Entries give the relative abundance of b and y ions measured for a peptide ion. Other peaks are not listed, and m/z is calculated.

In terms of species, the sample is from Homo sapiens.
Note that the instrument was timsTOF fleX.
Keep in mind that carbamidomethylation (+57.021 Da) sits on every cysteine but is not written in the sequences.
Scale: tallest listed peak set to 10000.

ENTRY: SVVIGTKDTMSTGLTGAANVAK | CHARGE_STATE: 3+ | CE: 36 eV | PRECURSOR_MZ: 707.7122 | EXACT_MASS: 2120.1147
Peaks
• 731.405 : 6914 [y8]
• 861.938 : 5186 [y18(2+)]
• 901.499 : 9014 [b9]
• 901.510 : 7407 [y10]
• 918.480 : 1605 [y19(2+)]
• 968.014 : 5557 [y20(2+)]
• 1002.558 : 2964 [y11]
• 1032.539 : 6172 [b10]
• 1089.590 : 10000 [y12]
• 1119.571 : 5801 [b11]
• 1220.630 : 1482 [y13]

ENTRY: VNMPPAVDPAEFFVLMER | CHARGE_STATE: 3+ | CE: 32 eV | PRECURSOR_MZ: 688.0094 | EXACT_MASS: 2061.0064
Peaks
• 709.370 : 3718 [b7]
• 794.423 : 5127 [y6]
• 810.908 : 6538 [y14(2+)]
• 824.397 : 6538 [b8]
• 859.435 : 5898 [y15(2+)]
• 924.955 : 6284 [y16(2+)]
• 941.491 : 10000 [y7]
• 1070.534 : 6665 [y8]
• 1121.530 : 4744 [b11]

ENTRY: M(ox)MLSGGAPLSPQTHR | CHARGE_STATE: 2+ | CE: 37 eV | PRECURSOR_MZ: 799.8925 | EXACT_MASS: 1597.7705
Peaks
• 638.337 : 2727 [y5]
• 761.332 : 10000 [b8]
• 935.506 : 5454 [y8]
• 961.448 : 2727 [b10]
• 1006.543 : 4805 [y9]
• 1063.564 : 3376 [y10]
• 1120.586 : 1559 [y11]
• 1320.702 : 4285 [y13]